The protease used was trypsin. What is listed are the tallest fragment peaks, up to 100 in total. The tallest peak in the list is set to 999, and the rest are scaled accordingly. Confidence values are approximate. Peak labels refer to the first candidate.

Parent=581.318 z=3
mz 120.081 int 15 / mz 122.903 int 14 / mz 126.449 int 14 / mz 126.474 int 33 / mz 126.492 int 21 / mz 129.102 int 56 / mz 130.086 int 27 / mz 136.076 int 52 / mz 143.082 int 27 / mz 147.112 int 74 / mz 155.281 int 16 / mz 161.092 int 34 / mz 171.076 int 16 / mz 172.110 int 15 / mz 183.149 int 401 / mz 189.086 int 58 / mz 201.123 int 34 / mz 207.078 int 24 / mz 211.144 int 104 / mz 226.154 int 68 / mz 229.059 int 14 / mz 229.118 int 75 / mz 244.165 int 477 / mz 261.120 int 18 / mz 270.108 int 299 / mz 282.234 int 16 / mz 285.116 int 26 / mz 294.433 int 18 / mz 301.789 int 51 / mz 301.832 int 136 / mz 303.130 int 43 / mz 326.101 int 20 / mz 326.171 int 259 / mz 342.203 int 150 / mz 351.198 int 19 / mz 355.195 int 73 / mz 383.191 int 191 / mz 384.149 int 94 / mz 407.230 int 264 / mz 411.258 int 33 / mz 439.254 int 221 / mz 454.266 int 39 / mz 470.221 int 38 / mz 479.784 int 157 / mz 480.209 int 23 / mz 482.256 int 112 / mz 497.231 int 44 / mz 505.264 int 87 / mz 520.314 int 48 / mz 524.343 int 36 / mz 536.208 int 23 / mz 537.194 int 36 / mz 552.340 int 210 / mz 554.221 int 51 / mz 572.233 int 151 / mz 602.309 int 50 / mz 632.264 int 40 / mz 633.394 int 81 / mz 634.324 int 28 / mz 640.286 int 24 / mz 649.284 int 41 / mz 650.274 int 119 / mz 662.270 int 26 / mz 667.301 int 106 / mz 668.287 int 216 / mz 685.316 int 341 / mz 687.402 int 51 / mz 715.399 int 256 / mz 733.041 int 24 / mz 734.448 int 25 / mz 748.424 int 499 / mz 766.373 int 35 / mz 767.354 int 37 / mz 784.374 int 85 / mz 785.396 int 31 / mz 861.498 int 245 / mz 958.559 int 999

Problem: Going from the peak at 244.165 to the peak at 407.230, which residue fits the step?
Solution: Delta = 163.065; match: tyrosine (Y) (residue mass 163.063).

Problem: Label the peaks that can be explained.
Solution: y8 (958.56); y6 (748.42); y2 (244.17); PI-CO internal (183.15); b7 (685.32); PGD internal (270.11); y3 (407.23); PID internal (326.17); PIDLLY internal (715.40); y7 (861.50); PIDL internal (439.25); b7-NH3 (668.29); PIDLL internal (552.34); PGDL internal (383.19); y8++ (479.78); b6 (572.23); IDL internal (342.20); b7-H2O (667.30); PI internal (211.14); NPGD internal (384.15); DLLY internal (505.26); b8 (784.37); y5 (633.39); DL internal (229.12); y1 (147.11); y2-H2O (226.15); b2 (189.09); y1-H2O (129.10); imm. Y (136.08); b6-H2O (554.22); y4 (520.31); b3 (303.13); b8-NH3 (767.35); b8-H2O (766.37); DL-CO internal (201.12); a2 (161.09); y1-NH3 (130.09); b3-H2O (285.12); b2-H2O (171.08)

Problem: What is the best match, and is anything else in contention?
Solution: STNPGDLVPIDLLYPK [very high, 99%]

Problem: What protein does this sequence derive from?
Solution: GA4 desaturase (SMACR_01528, A0A8S8ZZE0), residues 239 to 254.

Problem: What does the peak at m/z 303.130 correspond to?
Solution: The peak at m/z 303.130 comes from b3, that is, the first 3 residues (STN), charge 1+.

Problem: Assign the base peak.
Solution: You are looking at y8 at m/z 958.559, which corresponds to the last 8 residues (PIDLLYPK), charge 1+.